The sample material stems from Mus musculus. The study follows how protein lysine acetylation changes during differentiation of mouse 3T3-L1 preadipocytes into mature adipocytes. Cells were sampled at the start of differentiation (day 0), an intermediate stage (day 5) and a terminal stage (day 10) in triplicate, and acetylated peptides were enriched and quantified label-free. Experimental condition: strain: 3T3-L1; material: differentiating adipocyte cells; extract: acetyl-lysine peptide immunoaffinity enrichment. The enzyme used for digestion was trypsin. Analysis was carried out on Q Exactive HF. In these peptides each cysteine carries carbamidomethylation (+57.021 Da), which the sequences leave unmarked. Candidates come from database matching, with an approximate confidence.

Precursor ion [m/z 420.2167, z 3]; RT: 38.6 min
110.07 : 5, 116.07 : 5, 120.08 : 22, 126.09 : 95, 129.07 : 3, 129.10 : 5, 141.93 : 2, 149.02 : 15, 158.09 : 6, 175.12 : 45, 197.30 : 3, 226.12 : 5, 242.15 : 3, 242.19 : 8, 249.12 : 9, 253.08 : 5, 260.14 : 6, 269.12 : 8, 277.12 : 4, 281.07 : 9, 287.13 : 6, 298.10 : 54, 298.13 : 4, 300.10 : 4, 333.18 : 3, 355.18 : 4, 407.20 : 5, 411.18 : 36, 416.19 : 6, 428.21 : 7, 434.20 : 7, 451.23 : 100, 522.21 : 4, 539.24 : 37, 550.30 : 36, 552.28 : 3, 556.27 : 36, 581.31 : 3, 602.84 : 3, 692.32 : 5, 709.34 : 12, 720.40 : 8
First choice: CHLQK(ac)VFER [very high]
Modifications: acetylation on K5; Chemical formula: C55H87N17O15S; Calculated mass: 1257.6288 Da; Bonds covered: 6 of 8; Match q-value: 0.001; Source protein: Annexin A2 (Anxa2, P07356); Precursor neutral mass: 1257.628 Da; Cleavage: one end was not made by the enzyme
Interpreted peaks:
y1 +R	175.12
y3 +FE	451.23
y3 2+	226.12
y4 +V	550.30
y5 +K(ac)	720.40
b2 +CH	298.10
b3 +L	411.18
b4 +Q	539.24
b5 +K(ac)	709.34
b5 2+	355.18
y1-NH3	158.09
y2-NH3	287.13
y3-NH3	434.20
b4-NH3	522.21
b5-NH3	692.32
LQ internal	242.15
FE-CO internal	249.12
FE internal	277.12
immonium H	110.07
immonium F	120.08
immonium K(ac)-NH3	126.09